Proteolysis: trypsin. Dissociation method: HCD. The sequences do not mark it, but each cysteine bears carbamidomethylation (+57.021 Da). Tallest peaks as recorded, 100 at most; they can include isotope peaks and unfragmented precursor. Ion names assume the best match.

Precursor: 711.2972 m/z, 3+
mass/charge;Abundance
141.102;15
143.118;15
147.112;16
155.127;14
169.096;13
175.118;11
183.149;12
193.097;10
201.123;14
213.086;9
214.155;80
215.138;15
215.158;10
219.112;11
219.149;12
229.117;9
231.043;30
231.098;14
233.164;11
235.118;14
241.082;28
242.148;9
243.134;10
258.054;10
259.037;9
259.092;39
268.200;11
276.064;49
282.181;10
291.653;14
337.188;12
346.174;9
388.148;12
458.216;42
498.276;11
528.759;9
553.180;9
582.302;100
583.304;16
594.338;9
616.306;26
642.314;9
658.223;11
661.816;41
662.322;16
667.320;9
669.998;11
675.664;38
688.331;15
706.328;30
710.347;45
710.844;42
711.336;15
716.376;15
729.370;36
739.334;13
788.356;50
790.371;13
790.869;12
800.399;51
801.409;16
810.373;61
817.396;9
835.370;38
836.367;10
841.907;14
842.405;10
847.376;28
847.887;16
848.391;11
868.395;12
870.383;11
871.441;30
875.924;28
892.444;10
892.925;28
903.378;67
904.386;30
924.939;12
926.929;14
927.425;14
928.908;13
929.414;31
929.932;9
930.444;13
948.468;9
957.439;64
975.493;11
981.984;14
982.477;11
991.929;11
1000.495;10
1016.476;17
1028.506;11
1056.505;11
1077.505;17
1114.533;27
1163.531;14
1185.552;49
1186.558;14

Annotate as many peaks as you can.
- 175.118: y1 +R
- 582.302: y4 +PFY
- 291.653: y4++
- 729.370: y5 +F
- 800.399: y6 +A
- 871.441: y7 +A
- 1000.495: y8 +E
- 1114.533: y9 +N
- 1185.552: y10 +A
- 661.816: y11++ +H
- 790.371: y13++ +CP
- 847.376: y14++ +N
- 928.908: y15++ +Y
- 276.064: b2 +CN(+0.98)
- 553.180: b4 +YN
- 258.054: b2-H2O
- 259.037: b2-NH3
- 658.223: b11-NH3++
- 583.304: y4 13C
- 662.322: y11++ 13C
- 790.869: y13++ 13C
- 801.409: y6 13C
- 1186.558: y10 13C

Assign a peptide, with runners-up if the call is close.
CN(+0.98)YNCPHANEAAFPFYR (confident, 99%)

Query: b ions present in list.
b2 and b4.

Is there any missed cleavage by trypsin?
No.